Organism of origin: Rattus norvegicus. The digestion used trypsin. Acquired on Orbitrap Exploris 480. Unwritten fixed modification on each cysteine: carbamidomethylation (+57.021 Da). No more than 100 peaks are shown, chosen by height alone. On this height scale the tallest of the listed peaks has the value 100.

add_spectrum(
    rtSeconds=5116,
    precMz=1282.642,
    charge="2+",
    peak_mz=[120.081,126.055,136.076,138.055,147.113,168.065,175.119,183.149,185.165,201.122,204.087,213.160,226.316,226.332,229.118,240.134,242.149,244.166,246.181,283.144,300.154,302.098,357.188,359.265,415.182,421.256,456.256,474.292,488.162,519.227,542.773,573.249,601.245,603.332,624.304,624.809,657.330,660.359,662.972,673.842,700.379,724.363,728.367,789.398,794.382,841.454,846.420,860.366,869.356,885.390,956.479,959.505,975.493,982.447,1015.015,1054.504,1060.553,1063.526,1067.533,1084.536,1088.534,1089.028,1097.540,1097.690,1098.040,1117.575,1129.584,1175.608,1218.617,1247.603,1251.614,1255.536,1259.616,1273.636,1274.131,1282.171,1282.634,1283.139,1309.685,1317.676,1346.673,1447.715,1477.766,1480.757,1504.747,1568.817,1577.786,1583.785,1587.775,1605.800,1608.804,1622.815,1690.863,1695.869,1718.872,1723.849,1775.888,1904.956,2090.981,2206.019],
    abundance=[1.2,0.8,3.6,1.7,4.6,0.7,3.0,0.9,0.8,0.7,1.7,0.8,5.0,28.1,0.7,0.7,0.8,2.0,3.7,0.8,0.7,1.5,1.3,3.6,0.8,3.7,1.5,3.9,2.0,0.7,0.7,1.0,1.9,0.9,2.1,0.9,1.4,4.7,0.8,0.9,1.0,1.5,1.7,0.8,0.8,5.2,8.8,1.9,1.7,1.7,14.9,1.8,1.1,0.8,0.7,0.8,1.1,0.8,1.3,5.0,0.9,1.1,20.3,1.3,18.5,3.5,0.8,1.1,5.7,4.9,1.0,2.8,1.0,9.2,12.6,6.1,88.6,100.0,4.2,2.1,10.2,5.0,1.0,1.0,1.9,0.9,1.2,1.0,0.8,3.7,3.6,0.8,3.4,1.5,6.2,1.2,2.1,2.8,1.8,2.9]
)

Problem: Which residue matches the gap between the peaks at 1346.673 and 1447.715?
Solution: With a residue mass of 101.048, threonine (T) matches the gap of 101.042.

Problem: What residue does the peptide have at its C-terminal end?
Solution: Lysine (K).

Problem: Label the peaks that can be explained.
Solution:
Y immonium: 136.076
y1: 147.113
internal LV-CO: 185.165
internal VT: 201.122
internal LV: 213.160
internal EV: 229.118
y2: 246.181
internal AEV: 300.154
internal GED: 302.098
b3: 357.188
y3: 359.265
internal GEDL: 415.182
b4: 456.256
y4: 474.292
y5: 603.332
b6: 657.330
y6: 660.359
b12 2+: 673.842
b13 2+: 724.363
b7: 728.367
y7: 789.398
b15-H2O 2+: 794.382
b8: 841.454
y8: 846.420
b9: 956.479
y9: 959.505
y10: 1060.553
b10: 1084.536
y11: 1117.575
y12: 1218.617
b11: 1247.603
precursor-H2O 2+: 1273.636
precursor-H2O 2+ isotope: 1274.131
y13: 1317.676
b12: 1346.673
b13: 1447.715
y14: 1480.757
b14: 1504.747
a15: 1577.786
b15-H2O: 1587.775
b15: 1605.800
y15: 1608.804
b16: 1718.872
y16: 1723.849
b17: 1775.888
b18: 1904.956
b20: 2090.981
b21: 2206.019

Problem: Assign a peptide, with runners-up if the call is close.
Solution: RAEVSNAIDQYVTGTIGEGEDLVK [high, 99%]